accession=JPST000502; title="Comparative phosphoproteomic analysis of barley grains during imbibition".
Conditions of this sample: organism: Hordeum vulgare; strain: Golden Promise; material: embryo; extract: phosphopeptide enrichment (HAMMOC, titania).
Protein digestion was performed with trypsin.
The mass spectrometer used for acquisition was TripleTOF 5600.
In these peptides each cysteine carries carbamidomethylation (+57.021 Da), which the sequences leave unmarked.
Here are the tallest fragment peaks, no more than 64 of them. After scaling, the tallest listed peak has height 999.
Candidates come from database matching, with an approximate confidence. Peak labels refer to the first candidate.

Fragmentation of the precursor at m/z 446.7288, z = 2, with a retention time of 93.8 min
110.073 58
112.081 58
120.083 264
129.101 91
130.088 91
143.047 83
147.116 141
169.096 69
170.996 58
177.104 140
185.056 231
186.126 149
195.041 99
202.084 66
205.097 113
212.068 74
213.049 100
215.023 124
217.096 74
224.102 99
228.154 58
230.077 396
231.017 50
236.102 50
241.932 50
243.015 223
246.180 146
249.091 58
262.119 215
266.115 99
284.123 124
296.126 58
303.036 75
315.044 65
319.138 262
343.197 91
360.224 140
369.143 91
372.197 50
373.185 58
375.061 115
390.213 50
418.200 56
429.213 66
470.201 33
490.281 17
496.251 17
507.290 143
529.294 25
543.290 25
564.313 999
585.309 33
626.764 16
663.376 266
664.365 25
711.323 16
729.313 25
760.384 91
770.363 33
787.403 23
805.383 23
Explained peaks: 120.083 immonium F, 129.101 y1-H2O, 130.088 y1-NH3, 147.116 y1, 177.104 internal-GF-CO, 202.084 a2, 205.097 internal-GF, 212.068 b2-H2O, 213.049 b2-NH3, 230.077 b2, 246.180 y2, 262.119 internal-FN, 319.138 internal-GFN, 343.197 y3-NH3, 360.224 y3, 369.143 b4-NH3, 507.290 y4, 564.313 y5, 663.376 y6, 729.313 b7-NH3, 760.384 y7-NH3
Proposed peptide: DNVGFNVK
Estimated confidence: 99%
Next best: n/a
Molecular formula: C39H61N11O13
Intensity explained: 59%
Cleavages seen: 6 of 7
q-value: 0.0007
Measured neutral mass: 891.443 Da
Cleavage: one end was not made by the enzyme
Order taken from the database: D1-N2